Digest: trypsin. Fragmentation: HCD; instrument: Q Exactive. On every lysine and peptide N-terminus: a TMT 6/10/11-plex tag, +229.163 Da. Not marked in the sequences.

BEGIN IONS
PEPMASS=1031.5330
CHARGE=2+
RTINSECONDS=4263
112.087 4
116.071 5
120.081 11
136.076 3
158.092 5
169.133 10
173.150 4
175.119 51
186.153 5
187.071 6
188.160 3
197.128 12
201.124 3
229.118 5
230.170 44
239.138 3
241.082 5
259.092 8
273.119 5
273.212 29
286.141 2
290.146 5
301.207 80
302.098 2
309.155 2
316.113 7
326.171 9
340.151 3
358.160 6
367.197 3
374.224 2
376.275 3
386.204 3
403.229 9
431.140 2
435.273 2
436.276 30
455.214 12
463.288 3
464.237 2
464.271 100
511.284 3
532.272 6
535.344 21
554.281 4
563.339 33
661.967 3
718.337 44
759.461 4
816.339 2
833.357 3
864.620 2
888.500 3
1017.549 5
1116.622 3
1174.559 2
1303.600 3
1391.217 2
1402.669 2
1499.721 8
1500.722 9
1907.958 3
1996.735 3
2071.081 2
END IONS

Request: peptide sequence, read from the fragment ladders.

Precursor (2+) at m/z 1031.5330: neutral mass 2061.051 Da.

Take water plus a proton (19.018) as the start and read the y series from the C-terminus:
y1 175.119: +156.101 = R
y2 290.146: +115.027 = D
y3 403.229: +113.083 = L/I
y4 532.272: +129.043 = E
y? 718.337: +186.065 = a gap that could be W, or A + D, or E + G
y? 833.357: +115.020 = D
y? 1174.559: +341.202 = residues not identified by this step
y? 1303.600: +129.041 = E
y? 1402.669: +99.069 = V
y? 1499.721: +97.052 = P
Last y ion to whole peptide (MH+): 562.34 = residues not identified by this step

From the N-terminus, the b series, with one proton (1.007) as its origin:
b1 301.207: +300.200 = A with the terminal +229.16
b2 464.271: +163.064 = Y
b3 563.339: +99.068 = V
b5 759.461: +196.122 = a gap that could be P + V
b6 888.500: +129.039 = E
b7 1017.549: +129.049 = E
b8 1116.622: +99.073 = V

Between the cleavages of b 1116.622 and y 833.357, by the precursor mass: 113.09 = L/I

Result: AYVPVEEVLD[186.065]ELDR, incomplete where a mass is shown. I and L are not distinguished.

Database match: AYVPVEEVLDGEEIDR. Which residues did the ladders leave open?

- GE: calculated 186.064, observed 186.065
Total: 2061.047 Da calculated, 2061.051 Da from the precursor.

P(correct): 99%
Fragment matches:
464.271  b2
301.207  b1
175.119  y1
718.337  y6
230.170  whole tag
563.339  b3
436.276  a2
273.212  a1
535.344  a3
455.214  int(PVEE)
197.128  int(VP)
169.133  int(VP-CO)
1500.722  y13 13C
403.229  y3
326.171  int(PVE)
259.092  int(EE)
1499.721  y13
316.113  int(GEE)
532.272  y4
187.071  int(GE)
358.160  int(VEE)
290.146  y2
273.119  y2-NH3
158.092  y1-NH3
1017.549  b7
241.082  int(EE-H2O)
229.118  int(VE)
554.281  int(PVEEV)
112.087  immonium R-NH3
759.461  b5
386.204  y3-NH3
833.357  y7
340.151  int(VEE-H2O)
201.124  int(VE-CO)
1116.622  b8
136.076  immonium Y
1303.600  y11
888.500  b6
1174.559  y10
431.140  int(DGEE)
816.339  y7-NH3
302.098  int(DGE)
286.141  int(LDG)
1402.669  y12